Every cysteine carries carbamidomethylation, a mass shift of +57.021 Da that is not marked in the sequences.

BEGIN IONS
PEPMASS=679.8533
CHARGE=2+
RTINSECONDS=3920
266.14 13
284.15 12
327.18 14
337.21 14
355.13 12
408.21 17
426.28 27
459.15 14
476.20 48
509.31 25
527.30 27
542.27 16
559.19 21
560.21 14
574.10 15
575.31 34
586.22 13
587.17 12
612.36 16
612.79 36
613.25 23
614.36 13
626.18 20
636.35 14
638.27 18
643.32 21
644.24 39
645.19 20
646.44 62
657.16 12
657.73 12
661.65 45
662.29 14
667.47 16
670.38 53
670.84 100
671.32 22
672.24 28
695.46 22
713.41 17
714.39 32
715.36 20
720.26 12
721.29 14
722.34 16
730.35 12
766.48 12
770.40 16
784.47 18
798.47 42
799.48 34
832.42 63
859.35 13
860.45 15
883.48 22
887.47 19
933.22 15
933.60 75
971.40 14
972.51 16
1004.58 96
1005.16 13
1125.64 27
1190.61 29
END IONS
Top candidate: APSVATWAVNQSK (confidence 0.99)
Mods: none; Elemental formula: C60H95N17O19; Monoisotopic mass: 1357.6990 Da; Precursor mass error: -5.1 ppm; Cleavages seen: 9 of 12; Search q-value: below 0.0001; From protein: CRAL-TRIO domain-containing protein (AB1Y20_017555, A0AB34JKK3); Position in protein: 378-390; Protein's organism: Prymnesium parvum; Observed mass: 1357.692 Da; Order not fixed by the main ion series: S3-V4, N10-Q11, S12-K13
Peak labels:
* 670.84 = p-H2O++
* 1004.58 = y9
* 933.60 = y8
* 832.42 = y7
* 646.44 = y6
* 476.20 = y4
* 644.24 = y12++
* 575.31 = y5
* 1190.61 = y11
* 426.28 = b5
* 1125.64 = b11
* 527.30 = b6
* 509.31 = b6-H2O
* 695.46 = b7-H2O
* 883.48 = b9
* 784.47 = b8
* 713.41 = b7
* 408.21 = b5-H2O
* 327.18 = a4
* 337.21 = b4-H2O
* 355.13 = b4
* 766.48 = b8-H2O

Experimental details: Species of origin: Prymnesium parvum. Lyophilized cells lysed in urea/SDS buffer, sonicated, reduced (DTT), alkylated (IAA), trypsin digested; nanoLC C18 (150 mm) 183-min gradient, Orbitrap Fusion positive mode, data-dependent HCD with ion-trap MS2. Recorded for this sample: strain: 12B1; material: lyophilized cell pellet; extract: tryptic peptides (urea/SDS lysate). Peptides were generated by digestion with trypsin. Peptides were fragmented with CID and the spectra were recorded on Orbitrap Fusion. Fragments were measured at unit resolution, so match them within 0.5 m/z.